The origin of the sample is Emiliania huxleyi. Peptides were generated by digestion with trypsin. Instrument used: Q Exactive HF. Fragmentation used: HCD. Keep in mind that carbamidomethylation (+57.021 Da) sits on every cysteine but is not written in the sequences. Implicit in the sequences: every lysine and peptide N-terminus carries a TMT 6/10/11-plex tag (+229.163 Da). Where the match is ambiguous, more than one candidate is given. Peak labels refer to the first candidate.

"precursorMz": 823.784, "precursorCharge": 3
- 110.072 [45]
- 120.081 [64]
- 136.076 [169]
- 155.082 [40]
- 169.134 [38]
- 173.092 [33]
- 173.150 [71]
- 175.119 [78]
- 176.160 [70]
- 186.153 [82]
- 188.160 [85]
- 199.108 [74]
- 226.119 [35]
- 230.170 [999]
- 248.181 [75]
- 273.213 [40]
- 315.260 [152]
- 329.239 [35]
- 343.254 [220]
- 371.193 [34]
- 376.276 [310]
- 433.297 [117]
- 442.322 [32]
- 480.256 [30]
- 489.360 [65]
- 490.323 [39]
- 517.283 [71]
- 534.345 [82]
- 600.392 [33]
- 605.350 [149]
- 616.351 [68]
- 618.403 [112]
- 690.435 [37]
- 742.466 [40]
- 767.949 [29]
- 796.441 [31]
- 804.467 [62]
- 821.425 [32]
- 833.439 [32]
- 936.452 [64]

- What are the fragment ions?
  y1+ 376.276
y2+ 489.360
y3+ 618.403
y5+ 804.467
b1+ 343.254
b2+ 490.323
b3+ 605.350
b5+ 821.425
b6+ 936.452
b11++ 833.439
y3-H2O+ 600.392
a1+ 315.260
F immonium 120.081
intact tag 230.170

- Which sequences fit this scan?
    LFDTDDSGKIDADELK, probability 0.99

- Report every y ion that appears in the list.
  y1, y2, y3 and y5.